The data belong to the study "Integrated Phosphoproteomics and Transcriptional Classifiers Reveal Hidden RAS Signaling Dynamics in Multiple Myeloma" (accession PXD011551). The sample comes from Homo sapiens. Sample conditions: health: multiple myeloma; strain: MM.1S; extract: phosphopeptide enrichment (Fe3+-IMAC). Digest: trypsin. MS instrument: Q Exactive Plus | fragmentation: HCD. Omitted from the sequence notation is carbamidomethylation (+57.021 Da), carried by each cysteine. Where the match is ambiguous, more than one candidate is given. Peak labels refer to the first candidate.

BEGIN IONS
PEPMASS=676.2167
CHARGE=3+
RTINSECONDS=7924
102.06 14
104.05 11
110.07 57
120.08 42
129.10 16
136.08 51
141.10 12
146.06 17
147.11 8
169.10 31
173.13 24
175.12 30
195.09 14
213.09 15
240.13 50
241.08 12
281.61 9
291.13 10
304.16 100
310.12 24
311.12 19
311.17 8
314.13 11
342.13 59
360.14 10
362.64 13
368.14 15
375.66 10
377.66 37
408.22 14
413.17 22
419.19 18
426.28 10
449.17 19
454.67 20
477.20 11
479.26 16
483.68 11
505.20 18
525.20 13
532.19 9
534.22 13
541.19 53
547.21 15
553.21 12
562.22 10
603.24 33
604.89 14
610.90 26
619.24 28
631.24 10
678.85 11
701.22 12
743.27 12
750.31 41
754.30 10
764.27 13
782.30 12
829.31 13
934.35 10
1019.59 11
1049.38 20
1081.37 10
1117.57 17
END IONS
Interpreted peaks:
  175.12 y1
  304.16 y2
  419.19 y3
  534.22 y4
  701.22 y5
  311.12 b2
  368.14 b3
  505.20 b4
  562.22 b5
  281.61 b5^2
  619.24 b6
  310.12 b6^2
  782.30 b7
  449.17 b8^2
  603.24 y5-H3PO4
  750.31 y6-H3PO4
  375.66 y6-H3PO4^2
  483.68 b9-H3PO4^2
  1081.37 b10-H3PO4
  541.19 b10-H3PO4^2
  146.06 a1
  477.20 a4
  754.30 a7
  102.06 immonium E
  104.05 immonium M
  110.07 immonium H
  120.08 immonium F
  136.08 immonium Y
Putative IDs:
#1 (+42.01)-MHGHGGYDS(+79.97)DFS(+79.97)DDER: 0.99
Modified residues: acetylation on the N-terminus, phosphorylation on S9 and phosphorylation on S12
Mass error: +2.2 ppm
Matched intensity: 53%
Bonds covered: 12 of 15
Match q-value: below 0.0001
Protein: Protein FRA10AC1 (FRA10AC1, Q70Z53)